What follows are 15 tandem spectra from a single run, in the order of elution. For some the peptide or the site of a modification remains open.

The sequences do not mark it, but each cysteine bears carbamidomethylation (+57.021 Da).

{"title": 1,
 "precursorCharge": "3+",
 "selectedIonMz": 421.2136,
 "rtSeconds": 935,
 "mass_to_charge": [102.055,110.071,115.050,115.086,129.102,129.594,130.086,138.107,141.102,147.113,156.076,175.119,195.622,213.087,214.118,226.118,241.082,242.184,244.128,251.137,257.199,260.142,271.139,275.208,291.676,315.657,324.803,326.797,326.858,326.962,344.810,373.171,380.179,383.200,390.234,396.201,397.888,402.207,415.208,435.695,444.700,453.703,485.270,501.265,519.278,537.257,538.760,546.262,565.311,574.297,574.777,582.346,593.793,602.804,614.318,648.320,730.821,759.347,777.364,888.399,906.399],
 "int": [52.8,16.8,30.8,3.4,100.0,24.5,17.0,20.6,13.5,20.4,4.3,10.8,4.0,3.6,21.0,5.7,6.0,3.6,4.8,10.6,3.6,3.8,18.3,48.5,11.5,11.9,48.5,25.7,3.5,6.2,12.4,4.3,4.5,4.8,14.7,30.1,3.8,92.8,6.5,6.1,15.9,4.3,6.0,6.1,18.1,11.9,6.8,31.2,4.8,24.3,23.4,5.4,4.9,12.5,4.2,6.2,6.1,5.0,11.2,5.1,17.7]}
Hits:
1) LK[+114.0429]EEEEDKK (prob. 0.99)
Molecular formula: C52H88N14O22
Fragment ions: 147.11 y(1), 275.21 y(2), 138.11 y(2)++, 390.23 y(3), 195.62 y(3)++, 519.28 y(4), 260.14 y(4)++, 648.32 y(5), 777.36 y(6), 906.40 y(7), 453.70 y(7)++, 574.78 y(8)++, 485.27 b(3), 614.32 b(4), 129.10 y(1)-H2O, 130.09 y(1)-NH3, 257.20 y(2)-H2O, 129.59 y(2)-NH3++, 501.27 y(4)-H2O, 251.14 y(4)-H2O++, 315.66 y(5)-H2O++, 759.35 y(6)-H2O, 380.18 y(6)-H2O++, 888.40 y(7)-H2O, 444.70 y(7)-H2O++, 415.21 p-H2O+++, 373.17 int. EDK, 102.06 E immonium

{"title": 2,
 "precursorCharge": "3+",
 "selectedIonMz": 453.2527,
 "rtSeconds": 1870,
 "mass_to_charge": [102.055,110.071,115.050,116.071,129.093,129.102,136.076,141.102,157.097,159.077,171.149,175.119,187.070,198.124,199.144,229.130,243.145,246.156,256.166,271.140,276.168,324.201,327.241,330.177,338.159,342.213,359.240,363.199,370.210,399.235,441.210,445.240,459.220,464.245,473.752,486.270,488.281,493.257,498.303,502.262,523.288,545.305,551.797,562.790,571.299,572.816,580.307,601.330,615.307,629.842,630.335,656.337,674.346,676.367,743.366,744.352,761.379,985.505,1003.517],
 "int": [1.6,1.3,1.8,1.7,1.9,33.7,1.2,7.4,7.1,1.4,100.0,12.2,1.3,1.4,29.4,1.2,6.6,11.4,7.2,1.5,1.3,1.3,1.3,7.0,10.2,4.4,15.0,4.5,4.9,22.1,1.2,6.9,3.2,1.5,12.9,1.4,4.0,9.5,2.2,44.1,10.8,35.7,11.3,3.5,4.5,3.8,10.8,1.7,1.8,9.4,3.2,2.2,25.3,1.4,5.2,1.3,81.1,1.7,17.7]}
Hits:
1) VVGVK[+114.0429]SEGEIAR (prob. 0.99)
Molecular formula: C57H100N18O20
Fragment ions: 175.12 y(1), 246.16 y(2), 359.24 y(3), 488.28 y(4), 545.31 y(5), 674.35 y(6), 761.38 y(7), 1003.52 y(8), 502.26 y(8)++, 551.80 y(9)++, 580.31 y(10)++, 629.84 y(11)++, 199.14 b(2), 256.17 b(3), 229.13 y(2)-NH3, 342.21 y(3)-NH3, 656.34 y(6)-H2O, 743.37 y(7)-H2O, 744.35 y(7)-NH3, 985.51 y(8)-H2O, 493.26 y(8)-H2O++, 571.30 y(10)-H2O++, 171.15 a(2), 129.10 int. VG-CO, 157.10 int. VG, 159.08 int. EG-CO, 187.07 int. EG, 330.18 int. K[+114.0429]S, 399.24 int. GVK[+114.0429], 441.21 int. K[+114.0429]SE-H2O, 459.22 int. K[+114.0429]SE, 486.27 int. GVK[+114.0429]S, 498.30 int. VGVK[+114.0429], 102.06 E immonium

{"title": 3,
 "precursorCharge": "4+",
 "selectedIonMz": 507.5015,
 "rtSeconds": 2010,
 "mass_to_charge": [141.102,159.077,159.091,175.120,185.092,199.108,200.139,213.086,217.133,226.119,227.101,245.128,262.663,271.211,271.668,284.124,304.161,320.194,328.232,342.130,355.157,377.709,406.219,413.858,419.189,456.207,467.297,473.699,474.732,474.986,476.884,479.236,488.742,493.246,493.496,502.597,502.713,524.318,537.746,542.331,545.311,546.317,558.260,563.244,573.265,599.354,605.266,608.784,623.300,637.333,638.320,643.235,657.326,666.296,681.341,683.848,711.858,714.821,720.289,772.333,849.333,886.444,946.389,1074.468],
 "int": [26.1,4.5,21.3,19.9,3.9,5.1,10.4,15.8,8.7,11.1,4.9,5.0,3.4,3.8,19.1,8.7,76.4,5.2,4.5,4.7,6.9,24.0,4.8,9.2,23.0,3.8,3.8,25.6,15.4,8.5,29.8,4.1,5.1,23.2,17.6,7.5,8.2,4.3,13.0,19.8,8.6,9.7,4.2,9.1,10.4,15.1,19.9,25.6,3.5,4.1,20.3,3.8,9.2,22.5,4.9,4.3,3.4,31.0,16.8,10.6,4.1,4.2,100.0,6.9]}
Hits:
1) K[+114.0429]IKDPDAAKPEDWDER (prob. 0.75)
2) KIK[+114.0429]DPDAAKPEDWDER (prob. 0.25)
These differ only in where the modification sits.
Fragment ions under the best match: 175.12 y(1), 304.16 y(2), 419.19 y(3), 605.27 y(4), 720.29 y(5), 849.33 y(6), 946.39 y(7), 473.70 y(7)++, 537.75 y(8)++, 573.27 y(9)++, 608.78 y(10)++, 666.30 y(11)++, 714.82 y(12)++, 476.88 y(12)+++, 772.33 y(13)++, 599.35 b(4), 406.22 b(6)++, 711.86 b(12)++, 467.30 b(3)-NH3, 328.23 a(2), 185.09 int. DP-CO, 199.11 int. PE-CO, 200.14 int. AK, 213.09 int. DP, 227.10 int. PE, 284.12 int. PDA, 342.13 int. PED, 456.21 int. KDPD, 643.24 int. PEDWD, 159.09 W immonium

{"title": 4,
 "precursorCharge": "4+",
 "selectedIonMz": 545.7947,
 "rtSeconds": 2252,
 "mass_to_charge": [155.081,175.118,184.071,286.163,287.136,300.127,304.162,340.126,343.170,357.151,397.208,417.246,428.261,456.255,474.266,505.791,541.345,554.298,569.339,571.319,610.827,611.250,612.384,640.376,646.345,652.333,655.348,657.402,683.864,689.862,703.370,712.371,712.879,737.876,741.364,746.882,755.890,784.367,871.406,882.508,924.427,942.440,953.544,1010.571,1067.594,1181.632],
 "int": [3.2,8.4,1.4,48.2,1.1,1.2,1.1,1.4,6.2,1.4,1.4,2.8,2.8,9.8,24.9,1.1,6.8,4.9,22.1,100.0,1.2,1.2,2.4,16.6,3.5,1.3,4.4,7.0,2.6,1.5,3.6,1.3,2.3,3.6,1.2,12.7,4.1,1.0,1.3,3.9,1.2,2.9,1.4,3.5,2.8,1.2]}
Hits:
1) RGEIIAK[+114.0429]QGGGGAGGSVPGIER (prob. 0.99)
Molecular formula: C90H154N32O31
Fragment ions: 175.12 y(1), 304.16 y(2), 417.25 y(3), 474.27 y(4), 571.32 y(5), 286.16 y(5)++, 343.17 b(3), 456.26 b(4), 569.34 b(5), 640.38 b(6), 882.51 b(7), 1010.57 b(8), 505.79 b(8)++, 1067.59 b(9), 1181.63 b(11), 655.35 b(13)++, 683.86 b(14)++, 712.37 b(15)++, 755.89 b(16)++, 287.14 y(2)-NH3, 554.30 y(5)-NH3, 610.83 b(12)-H2O++, 646.35 b(13)-H2O++, 703.37 b(15)-H2O++, 746.88 b(16)-H2O++, 428.26 a(4), 541.35 a(5), 612.38 a(6), 155.08 int. PG, 300.13 int. QGGG, 397.21 int. PGIE, 712.88 b(15)++ M+1

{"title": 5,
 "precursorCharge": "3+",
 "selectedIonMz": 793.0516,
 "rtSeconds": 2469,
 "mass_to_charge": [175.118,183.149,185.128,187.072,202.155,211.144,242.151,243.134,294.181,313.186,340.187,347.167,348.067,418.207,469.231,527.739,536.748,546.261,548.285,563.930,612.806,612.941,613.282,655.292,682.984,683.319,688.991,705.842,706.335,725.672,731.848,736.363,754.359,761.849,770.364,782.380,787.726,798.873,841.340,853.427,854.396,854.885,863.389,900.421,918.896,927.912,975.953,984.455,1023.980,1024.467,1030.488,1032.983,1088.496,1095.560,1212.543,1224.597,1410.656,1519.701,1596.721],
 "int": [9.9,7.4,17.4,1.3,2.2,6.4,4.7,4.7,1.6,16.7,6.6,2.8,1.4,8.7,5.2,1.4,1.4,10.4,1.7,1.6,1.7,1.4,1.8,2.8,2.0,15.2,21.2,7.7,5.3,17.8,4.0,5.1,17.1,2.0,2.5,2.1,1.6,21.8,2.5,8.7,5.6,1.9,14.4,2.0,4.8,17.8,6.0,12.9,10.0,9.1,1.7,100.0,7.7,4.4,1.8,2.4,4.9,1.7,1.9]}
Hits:
1) ALQPLEEGEGEEK[+114.0429]VAHQAGDR (prob. 0.99)
Molecular formula: C98H157N31O38
Fragment ions: 175.12 y(1), 347.17 y(3), 418.21 y(4), 546.26 y(5), 683.32 y(6), 754.36 y(7), 853.43 y(8), 1095.56 y(9), 548.29 y(9)++, 1224.60 y(10), 612.81 y(10)++, 1410.66 y(12), 705.84 y(12)++, 770.36 y(13)++, 1596.72 y(14), 798.87 y(14)++, 863.39 y(15)++, 927.91 y(16)++, 984.46 y(17)++, 1032.98 y(18)++, 688.99 y(18)+++, 185.13 b(2), 313.19 b(3), 761.85 y(13)-NH3++, 854.40 y(15)-H2O++, 854.89 y(15)-NH3++, 918.90 y(16)-H2O++, 975.95 y(17)-NH3++, 1023.98 y(18)-H2O++, 1024.47 y(18)-NH3++, 1088.50 y(19)-NH3++, 183.15 int. PL-CO, 187.07 int. EG, 211.14 int. PL, 242.15 int. LQ, 243.13 int. LE, 340.19 int. PLE, 469.23 int. PLEE, 655.29 int. PLEEGE

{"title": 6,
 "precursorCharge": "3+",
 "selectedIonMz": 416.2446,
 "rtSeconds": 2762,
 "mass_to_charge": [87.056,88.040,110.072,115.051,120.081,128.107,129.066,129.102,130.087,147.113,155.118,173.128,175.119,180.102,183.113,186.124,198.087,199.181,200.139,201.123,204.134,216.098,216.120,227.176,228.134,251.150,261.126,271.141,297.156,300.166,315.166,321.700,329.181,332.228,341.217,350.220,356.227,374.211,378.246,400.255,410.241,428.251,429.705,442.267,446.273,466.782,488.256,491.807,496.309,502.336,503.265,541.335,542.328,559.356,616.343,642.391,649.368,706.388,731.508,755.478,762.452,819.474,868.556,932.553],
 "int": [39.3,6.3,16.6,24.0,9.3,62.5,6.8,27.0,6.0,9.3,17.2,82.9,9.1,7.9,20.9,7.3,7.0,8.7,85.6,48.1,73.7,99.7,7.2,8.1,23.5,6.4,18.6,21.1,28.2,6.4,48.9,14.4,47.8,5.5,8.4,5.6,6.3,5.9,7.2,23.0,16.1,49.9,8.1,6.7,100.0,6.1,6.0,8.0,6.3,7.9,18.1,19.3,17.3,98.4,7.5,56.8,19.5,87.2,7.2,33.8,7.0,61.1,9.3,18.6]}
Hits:
1) VTNLLM[+15.9949]LK[+114.0429]GK (prob. 0.80)
2) VTNILM[+15.9949]LK[+114.0429]GK (prob. 0.15)
Mass alone cannot separate the I and L versions.
Fragment ions under the best match: 147.11 y(1), 204.13 y(2), 446.27 y(3), 559.36 y(4), 706.39 y(5), 819.47 y(6), 410.24 y(6)++, 932.55 y(7), 466.78 y(7)++, 201.12 b(2), 315.17 b(3), 428.25 b(4), 541.34 b(5), 129.10 y(1)-H2O, 130.09 y(1)-NH3, 186.12 y(2)-H2O, 542.33 y(4)-NH3, 642.39 y(5)-CH4SO, 755.48 y(6)-CH4SO, 868.56 y(7)-CH4SO, 183.11 b(2)-H2O, 297.16 b(3)-H2O, 173.13 a(2), 400.26 a(4), 198.09 int. TN-H2O, 199.18 int. LL-CO, 200.14 int. NL-CO, 216.10 int. TN, 227.18 int. LL, 228.13 int. NL, 261.13 int. LM[+15.9949], 300.17 int. K[+114.0429]G, 329.18 int. TNL, 341.22 int. NLL, 356.23 int. LK[+114.0429], 374.21 int. LLM[+15.9949], 442.27 int. TNLL, 488.26 int. NLLM[+15.9949], 503.27 int. M[+15.9949]LK[+114.0429], 616.34 int. LM[+15.9949]LK[+114.0429], 87.06 N immonium

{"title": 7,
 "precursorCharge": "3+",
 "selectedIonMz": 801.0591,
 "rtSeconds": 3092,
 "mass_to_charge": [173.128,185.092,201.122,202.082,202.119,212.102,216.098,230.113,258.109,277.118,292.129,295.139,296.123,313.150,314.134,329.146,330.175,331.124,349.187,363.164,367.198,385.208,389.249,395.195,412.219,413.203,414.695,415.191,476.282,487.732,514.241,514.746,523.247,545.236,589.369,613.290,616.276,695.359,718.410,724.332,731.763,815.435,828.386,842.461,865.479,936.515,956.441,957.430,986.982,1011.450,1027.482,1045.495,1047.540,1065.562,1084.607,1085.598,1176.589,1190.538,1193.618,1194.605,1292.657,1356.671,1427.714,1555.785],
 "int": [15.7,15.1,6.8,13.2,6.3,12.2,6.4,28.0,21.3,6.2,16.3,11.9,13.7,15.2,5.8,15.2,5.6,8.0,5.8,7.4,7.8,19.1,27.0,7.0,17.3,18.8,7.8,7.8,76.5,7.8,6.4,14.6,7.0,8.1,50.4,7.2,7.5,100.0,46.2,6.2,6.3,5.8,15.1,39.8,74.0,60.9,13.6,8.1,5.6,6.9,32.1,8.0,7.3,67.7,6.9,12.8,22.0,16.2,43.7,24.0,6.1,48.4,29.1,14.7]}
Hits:
1) QTTVSNSQQAYQEAFEISK[+114.0429]K (prob. 0.99)
Molecular formula: C102H161N29O38
Fragment ions: 389.25 y(2), 476.28 y(3), 589.37 y(4), 718.41 y(5), 865.48 y(6), 936.52 y(7), 1065.56 y(8), 1193.62 y(9), 1356.67 y(10), 1427.71 y(11), 1555.79 y(12), 230.11 b(2), 1045.50 b(10), 1047.54 y(8)-H2O, 1176.59 y(9)-NH3, 212.10 b(2)-H2O, 313.15 b(3)-H2O, 314.13 b(3)-NH3, 412.22 b(4)-H2O, 413.20 b(4)-NH3, 613.29 b(6)-H2O, 828.39 b(8)-H2O, 956.44 b(9)-H2O, 957.43 b(9)-NH3, 1027.48 b(10)-H2O, 1190.54 b(11)-H2O, 202.12 a(2), 173.13 int. TV-CO, 201.12 int. TV, 202.08 int. SN, 216.10 int. SQ, 258.11 int. QE, 277.12 int. FE, 292.13 int. YQ, 329.15 int. QEA, 330.18 int. SK[+114.0429], 363.16 int. QAY, 415.19 int. SQQA

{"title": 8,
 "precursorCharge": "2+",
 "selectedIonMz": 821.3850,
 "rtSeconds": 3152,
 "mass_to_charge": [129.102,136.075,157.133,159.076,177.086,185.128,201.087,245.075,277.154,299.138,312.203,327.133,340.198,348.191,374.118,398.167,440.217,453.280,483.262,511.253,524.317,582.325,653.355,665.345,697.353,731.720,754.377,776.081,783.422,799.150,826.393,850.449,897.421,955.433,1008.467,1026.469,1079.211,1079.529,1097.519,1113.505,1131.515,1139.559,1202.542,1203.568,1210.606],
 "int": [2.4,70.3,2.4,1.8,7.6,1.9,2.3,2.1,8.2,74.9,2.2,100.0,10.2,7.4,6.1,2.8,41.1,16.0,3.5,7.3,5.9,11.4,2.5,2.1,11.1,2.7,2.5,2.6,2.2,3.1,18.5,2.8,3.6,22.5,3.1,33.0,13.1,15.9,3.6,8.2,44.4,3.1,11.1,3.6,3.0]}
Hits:
1) YYLAPK[+114.0429]IEDEEAS (prob. 0.90)
Molecular formula: C73H108N16O27
Fragment ions: 177.09 y(2), 1131.52 y(9), 1202.54 y(10), 327.13 b(2), 440.22 b(3), 511.25 b(4), 850.45 b(6), 159.08 y(2)-H2O, 1113.51 y(9)-H2O, 299.14 a(2), 483.26 a(4), 157.13 int. LA-CO, 185.13 int. LA, 201.09 int. EA, 245.08 int. ED, 277.15 int. YL, 312.20 int. PK[+114.0429]-CO, 340.20 int. PK[+114.0429], 348.19 int. YLA, 374.12 int. EDE, 453.28 int. PK[+114.0429]I, 524.32 int. LAPK[+114.0429], 582.33 int. PK[+114.0429]IE, 697.35 int. PK[+114.0429]IED, 826.39 int. PK[+114.0429]IEDE, 136.08 Y immonium

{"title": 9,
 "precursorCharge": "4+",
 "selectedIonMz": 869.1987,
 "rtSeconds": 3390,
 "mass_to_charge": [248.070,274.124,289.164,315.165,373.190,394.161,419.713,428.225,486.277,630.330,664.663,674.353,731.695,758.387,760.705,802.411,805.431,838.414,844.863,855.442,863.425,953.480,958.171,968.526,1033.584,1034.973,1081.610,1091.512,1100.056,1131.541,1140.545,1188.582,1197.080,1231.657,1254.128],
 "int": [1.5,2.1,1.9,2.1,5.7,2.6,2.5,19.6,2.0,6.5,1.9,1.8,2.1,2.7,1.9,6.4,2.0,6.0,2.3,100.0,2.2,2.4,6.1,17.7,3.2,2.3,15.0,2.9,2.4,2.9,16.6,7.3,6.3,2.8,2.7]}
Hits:
1) VICILSHPIK[+114.0429]NTNDANSCQIIIPQNQVNR (prob. 0.90)
Molecular formula: C146H245N47O47S2
Fragment ions: 289.16 y(2), 630.33 y(5), 758.39 y(6), 855.44 y(7), 428.23 y(7)++, 968.53 y(8), 1081.61 y(9), 373.19 b(3), 486.28 b(4), 1033.58 b(9), 664.66 b(17)+++, 1140.55 b(19)++, 760.71 b(19)+++, 1197.08 b(20)++, 838.41 y(7)-NH3, 419.71 y(7)-NH3++, 1091.51 y(19)-NH3++, 805.43 b(7)-H2O, 1131.54 b(19)-H2O++, 1188.58 b(20)-NH3++, 248.07 int. SC, 274.12 int. IC

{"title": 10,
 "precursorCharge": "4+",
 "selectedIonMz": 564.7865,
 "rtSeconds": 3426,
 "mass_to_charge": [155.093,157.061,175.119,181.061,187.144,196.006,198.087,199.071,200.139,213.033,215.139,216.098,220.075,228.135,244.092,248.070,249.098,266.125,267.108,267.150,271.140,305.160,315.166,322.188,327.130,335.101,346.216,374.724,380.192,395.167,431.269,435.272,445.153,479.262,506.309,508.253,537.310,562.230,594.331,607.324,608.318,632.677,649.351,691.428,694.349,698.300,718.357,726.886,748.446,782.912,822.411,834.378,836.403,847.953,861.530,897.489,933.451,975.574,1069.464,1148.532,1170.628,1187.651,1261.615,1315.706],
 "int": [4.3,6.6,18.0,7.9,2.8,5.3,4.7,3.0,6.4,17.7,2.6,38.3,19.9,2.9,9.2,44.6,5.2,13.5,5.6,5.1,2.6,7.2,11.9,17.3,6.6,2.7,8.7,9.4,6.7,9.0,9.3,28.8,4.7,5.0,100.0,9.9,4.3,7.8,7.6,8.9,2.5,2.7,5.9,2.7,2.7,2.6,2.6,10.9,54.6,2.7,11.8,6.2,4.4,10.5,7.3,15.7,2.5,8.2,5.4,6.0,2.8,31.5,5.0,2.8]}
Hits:
1) SCSQVLEHQPDNIK[+114.0429]ALFR (prob. 0.99)
Molecular formula: C96H154N30O31S
Fragment ions: 175.12 y(1), 322.19 y(2), 435.27 y(3), 506.31 y(4), 748.45 y(5), 374.72 y(5)++, 861.53 y(6), 431.27 y(6)++, 975.57 y(7), 1187.65 y(9), 594.33 y(9)++, 1315.71 y(10), 726.89 y(11)++, 847.95 y(13)++, 897.49 y(14)++, 248.07 b(2), 335.10 b(3), 562.23 b(5), 1069.46 b(9), 698.30 b(12)++, 305.16 y(2)-NH3, 1170.63 y(9)-NH3, 649.35 y(10)-H2O++, 445.15 b(4)-H2O, 220.08 a(2), 198.09 int. SQ-H2O, 200.14 int. QV-CO, 216.10 int. SQ, 228.14 int. QV, 249.10 int. EH-H2O, 266.13 int. HQ, 267.11 int. EH, 315.17 int. SQV, 327.13 int. PDN, 380.19 int. LEH, 395.17 int. EHQ, 479.26 int. VLEH, 508.25 int. LEHQ

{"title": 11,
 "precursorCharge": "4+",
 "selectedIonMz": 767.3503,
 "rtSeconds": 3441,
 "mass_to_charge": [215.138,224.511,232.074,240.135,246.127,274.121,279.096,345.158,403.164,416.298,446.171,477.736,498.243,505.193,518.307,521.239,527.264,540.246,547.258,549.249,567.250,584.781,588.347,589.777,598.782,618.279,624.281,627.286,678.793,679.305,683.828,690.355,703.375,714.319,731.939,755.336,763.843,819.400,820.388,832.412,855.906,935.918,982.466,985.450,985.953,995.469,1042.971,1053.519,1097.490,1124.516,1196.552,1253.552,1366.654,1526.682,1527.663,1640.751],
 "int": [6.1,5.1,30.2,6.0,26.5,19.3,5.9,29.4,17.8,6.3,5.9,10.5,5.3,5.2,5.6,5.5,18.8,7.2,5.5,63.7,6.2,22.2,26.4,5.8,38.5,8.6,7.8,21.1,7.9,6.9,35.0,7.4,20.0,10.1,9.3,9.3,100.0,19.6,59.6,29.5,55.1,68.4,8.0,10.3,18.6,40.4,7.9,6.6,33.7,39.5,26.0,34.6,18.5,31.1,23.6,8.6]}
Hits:
1) FKK[+114.0429]GDEYDVCAICLEEYEDGDKLR (prob. 0.65)
2) FK[+114.0429]KGDEYDVCAICLEEYEDGDKLR (prob. 0.35)
These differ only in where the modification sits.
Fragment ions under the best match: 416.30 y(3), 588.35 y(5), 703.38 y(6), 832.41 y(7), 995.47 y(8), 498.24 y(8)++, 1124.52 y(9), 1253.55 y(10), 627.29 y(10)++, 1366.65 y(11), 683.83 y(11)++, 1526.68 y(12), 763.84 y(12)++, 820.39 y(13)++, 547.26 y(13)+++, 855.91 y(14)++, 935.92 y(15)++, 624.28 y(15)+++, 985.45 y(16)++, 1042.97 y(17)++, 518.31 b(3), 690.36 b(5), 819.40 b(6), 982.47 b(7), 1097.49 b(8), 549.25 b(8)++, 1196.55 b(9), 598.78 b(9)++, 678.79 b(10)++, 714.32 b(11)++, 618.28 y(10)-H2O++, 755.34 y(12)-NH3++, 540.25 b(8)-H2O++, 589.78 b(9)-H2O++, 232.07 int. CA, 246.13 int. IC-CO, 274.12 int. IC, 279.10 int. YD, 345.16 int. CAI, 403.16 int. CLE, 446.17 int. DVCA, 505.19 int. CAIC, 985.95 y(16)++ M+1

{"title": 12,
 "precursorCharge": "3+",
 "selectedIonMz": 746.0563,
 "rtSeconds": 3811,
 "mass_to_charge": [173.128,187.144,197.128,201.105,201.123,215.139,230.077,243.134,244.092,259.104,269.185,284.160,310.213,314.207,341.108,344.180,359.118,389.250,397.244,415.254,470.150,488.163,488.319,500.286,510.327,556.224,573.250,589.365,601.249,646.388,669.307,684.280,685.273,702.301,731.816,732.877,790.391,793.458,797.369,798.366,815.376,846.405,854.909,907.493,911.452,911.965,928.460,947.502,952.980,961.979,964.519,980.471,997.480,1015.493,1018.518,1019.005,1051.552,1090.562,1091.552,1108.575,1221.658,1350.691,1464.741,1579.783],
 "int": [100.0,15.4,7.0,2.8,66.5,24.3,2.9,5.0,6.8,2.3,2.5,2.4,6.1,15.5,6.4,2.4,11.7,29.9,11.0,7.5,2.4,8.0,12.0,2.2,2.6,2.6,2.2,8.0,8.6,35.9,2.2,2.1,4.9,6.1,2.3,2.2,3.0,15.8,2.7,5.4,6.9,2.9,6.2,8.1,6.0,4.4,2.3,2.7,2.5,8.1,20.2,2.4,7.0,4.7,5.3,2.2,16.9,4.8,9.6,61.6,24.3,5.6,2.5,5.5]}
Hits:
1) SLLTLEDNELGSGNFGTVK[+114.0429]K (prob. 0.98)
Molecular formula: C96H158N26O35
Fragment ions: 389.25 y(2), 488.32 y(3), 589.37 y(4), 646.39 y(5), 793.46 y(6), 907.49 y(7), 964.52 y(8), 1051.55 y(9), 1108.58 y(10), 1221.66 y(11), 1350.69 y(12), 1464.74 y(13), 732.88 y(13)++, 1579.78 y(14), 790.39 y(14)++, 854.91 y(15)++, 911.45 y(16)++, 961.98 y(17)++, 1018.52 y(18)++, 201.12 b(2), 314.21 b(3), 415.25 b(4), 1015.49 b(9), 947.50 y(8)-NH3, 1090.56 y(10)-H2O, 1091.55 y(10)-NH3, 397.24 b(4)-H2O, 510.33 b(5)-H2O, 997.48 b(9)-H2O, 173.13 a(2), 187.14 int. LT-CO, 197.13 int. LT-H2O, 215.14 int. LT, 230.08 int. DN, 243.13 int. LE, 244.09 int. NE, 259.10 int. SGN, 341.11 int. EDN-H2O, 344.18 int. TLE, 359.12 int. EDN, 488.16 int. EDNE, 500.29 int. GTVK[+114.0429]

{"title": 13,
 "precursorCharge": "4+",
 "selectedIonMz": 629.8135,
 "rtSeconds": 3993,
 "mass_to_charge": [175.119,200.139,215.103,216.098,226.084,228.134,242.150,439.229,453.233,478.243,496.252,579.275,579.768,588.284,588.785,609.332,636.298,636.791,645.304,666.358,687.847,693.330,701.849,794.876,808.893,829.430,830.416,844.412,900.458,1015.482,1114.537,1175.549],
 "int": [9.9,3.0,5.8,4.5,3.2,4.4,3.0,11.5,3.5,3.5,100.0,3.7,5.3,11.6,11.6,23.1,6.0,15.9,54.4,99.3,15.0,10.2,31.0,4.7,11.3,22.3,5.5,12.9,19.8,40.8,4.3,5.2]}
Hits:
1) TNK[+114.0429]FTHGFQNIVDAYGIGTYR (prob. 0.99)
Molecular formula: C113H166N32O34
Fragment ions: 175.12 y(1), 439.23 y(3), 496.25 y(4), 609.33 y(5), 666.36 y(6), 829.43 y(7), 900.46 y(8), 1015.48 y(9), 216.10 b(2), 1175.55 b(9), 588.28 b(9)++, 645.30 b(10)++, 701.85 b(11)++, 808.89 b(13)++, 844.41 b(14)++, 478.24 y(4)-H2O, 579.28 b(9)-H2O++, 579.77 b(9)-NH3++, 636.30 b(10)-H2O++, 636.79 b(10)-NH3++, 200.14 int. NI-CO, 215.10 int. VD, 228.13 int. NI, 588.79 b(9)++ M+1

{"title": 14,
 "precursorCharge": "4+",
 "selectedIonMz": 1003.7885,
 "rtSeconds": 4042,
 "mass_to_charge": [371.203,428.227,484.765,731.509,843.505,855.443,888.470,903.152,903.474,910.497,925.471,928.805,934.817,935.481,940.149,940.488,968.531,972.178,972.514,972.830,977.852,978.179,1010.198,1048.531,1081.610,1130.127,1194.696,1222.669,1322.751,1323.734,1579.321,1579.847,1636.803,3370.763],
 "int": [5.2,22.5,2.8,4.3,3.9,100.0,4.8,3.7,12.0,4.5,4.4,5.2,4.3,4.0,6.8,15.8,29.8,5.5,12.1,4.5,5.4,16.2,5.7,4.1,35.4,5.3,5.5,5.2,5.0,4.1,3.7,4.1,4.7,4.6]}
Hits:
1) VGQVIRVICILSHPIKNTNDANSCQIIIPQNQVNR (prob. 0.60)
Fragment ions: 855.44 y(7), 428.23 y(7)++, 968.53 y(8), 484.77 y(8)++, 1081.61 y(9), 1194.70 y(10), 1322.75 y(11), 935.48 y(16)++, 843.51 b(15)++, 940.15 b(25)+++, 977.85 b(26)+++, 371.20 y(3)-NH3, 940.49 b(25)+++ M+1, 978.18 b(26)+++ M+1

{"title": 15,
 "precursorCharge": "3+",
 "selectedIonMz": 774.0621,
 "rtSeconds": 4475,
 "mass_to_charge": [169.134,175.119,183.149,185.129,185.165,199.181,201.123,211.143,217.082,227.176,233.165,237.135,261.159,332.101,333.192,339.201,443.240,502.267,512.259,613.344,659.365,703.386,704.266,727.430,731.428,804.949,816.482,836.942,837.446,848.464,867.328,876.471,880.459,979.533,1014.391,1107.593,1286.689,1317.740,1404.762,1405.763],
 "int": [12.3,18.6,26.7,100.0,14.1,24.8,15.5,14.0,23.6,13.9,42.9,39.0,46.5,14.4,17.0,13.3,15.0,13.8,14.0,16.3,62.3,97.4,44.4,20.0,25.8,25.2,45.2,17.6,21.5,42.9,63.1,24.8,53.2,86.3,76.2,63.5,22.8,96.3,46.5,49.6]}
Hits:
1) ALTDAGCNLSPLQYIK[+114.0429]QWK (prob. 0.90)
Molecular formula: C103H162N28O31S
Fragment ions: 333.19 y(2), 703.39 y(4), 816.48 y(5), 979.53 y(6), 1107.59 y(7), 1317.74 y(9), 659.37 y(9)++, 1404.76 y(10), 185.13 b(2), 443.24 y(3)-H2O, 183.15 int. PL-CO, 201.12 int. LS, 211.14 int. PL, 217.08 int. TD, 332.10 int. GCN, 339.20 int. PLQ, 502.27 int. PLQY, 1405.76 y(10) M+1

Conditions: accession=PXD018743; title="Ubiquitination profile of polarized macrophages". Taxonomy: Mus musculus. Sample details: material: macrophages; treatment: interleukin-4; extract: K-ε-GG ubiquitin remnant peptide enrichment. Protease: trypsin. Run on Q Exactive, fragmented with HCD.